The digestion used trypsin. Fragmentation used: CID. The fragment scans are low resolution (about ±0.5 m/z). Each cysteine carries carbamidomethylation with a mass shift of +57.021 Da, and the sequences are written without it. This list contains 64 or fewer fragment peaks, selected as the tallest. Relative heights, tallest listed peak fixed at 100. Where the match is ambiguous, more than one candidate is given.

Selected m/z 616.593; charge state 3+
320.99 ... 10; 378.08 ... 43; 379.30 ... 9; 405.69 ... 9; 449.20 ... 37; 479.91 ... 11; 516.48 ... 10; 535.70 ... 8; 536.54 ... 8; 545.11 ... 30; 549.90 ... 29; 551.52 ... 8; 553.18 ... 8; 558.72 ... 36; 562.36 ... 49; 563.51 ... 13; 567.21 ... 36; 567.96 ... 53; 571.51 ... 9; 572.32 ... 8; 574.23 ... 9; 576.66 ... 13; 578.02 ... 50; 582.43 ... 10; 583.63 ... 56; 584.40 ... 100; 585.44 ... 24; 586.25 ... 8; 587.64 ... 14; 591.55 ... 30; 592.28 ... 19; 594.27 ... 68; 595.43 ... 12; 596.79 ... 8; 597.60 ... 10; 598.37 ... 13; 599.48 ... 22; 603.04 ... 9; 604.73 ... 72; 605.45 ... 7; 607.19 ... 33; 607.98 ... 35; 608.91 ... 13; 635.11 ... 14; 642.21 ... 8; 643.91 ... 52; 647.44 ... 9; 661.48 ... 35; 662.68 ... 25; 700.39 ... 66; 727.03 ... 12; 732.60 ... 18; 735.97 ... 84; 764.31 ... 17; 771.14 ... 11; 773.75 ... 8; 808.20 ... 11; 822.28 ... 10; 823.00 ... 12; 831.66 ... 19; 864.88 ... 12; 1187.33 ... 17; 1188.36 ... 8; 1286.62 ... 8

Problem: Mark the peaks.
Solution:
y3 +SSK	320.99
y4 +G	378.08
y5 +A	449.20
y6 +I	562.36
y7 +V	661.48
y8 +A	732.60
y13 2+	642.21
y16 2+ +S[+79.9663]PD	831.66
b10 2+	558.72
b11 +A	1187.33
b11 2+	594.27
b12 +V	1286.62
b12 2+	643.91
b13 2+ +I	700.39
b14 2+ +A	735.97
b15 2+ +G	764.31
b16 2+ +S	808.20
b10-H2O 2+	549.90
b14-H2O 2+	727.03
y6 isotope	563.51

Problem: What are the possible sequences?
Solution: DAS[+79.9663]PDDQGSYAVIAGSSK (confidence 0.98)